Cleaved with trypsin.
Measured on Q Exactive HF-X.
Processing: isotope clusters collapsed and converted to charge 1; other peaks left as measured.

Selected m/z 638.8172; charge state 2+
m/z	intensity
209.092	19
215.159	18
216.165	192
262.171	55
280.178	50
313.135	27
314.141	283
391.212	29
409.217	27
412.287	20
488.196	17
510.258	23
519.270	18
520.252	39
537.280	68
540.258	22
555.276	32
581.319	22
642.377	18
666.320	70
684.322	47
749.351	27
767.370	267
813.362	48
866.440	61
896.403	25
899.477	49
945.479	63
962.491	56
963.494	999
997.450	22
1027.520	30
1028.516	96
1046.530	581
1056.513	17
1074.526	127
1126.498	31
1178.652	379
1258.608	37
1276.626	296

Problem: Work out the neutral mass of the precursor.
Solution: Computed: 1275.620 Da. Method: (m/z − 1.00728) × 2.

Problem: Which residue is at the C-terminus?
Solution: Lysine (K).

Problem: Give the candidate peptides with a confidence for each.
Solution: K[+4.0251]T[+79.9663]PVTEQEEK[+4.0251]
P(correct): 0.99

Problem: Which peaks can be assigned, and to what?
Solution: b2-H3PO4 at 216.165 | y2-H2O at 262.171 | y2 at 280.178 | b2 at 314.141 | y3-H2O at 391.212 | y3 at 409.217 | b4-H3PO4 at 412.287 | int TEQE at 488.196 | b4 at 510.258 | y4-H2O at 519.270 | y4-NH3 at 520.252 | y4 at 537.280 | int PVTEQ at 555.276 | b6-H3PO4 at 642.377 | y5 at 666.320 | int PVTEQE at 684.322 | y6-H2O at 749.351 | y6 at 767.370 | y7 at 866.440 | b8-H3PO4 at 899.477 | y8-H2O at 945.479 | y8 at 963.494 | b8 at 997.450 | b9-H3PO4 at 1028.516 | y9-H3PO4 at 1046.530 | b9 at 1126.498 | precursor at 1276.626

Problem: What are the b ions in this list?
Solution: b2, b4, b8 and b9.

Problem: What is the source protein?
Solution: Sister chromatid cohesion protein PDS5 homolog B (PDS5B, Q9NTI5), residues 1219 to 1228.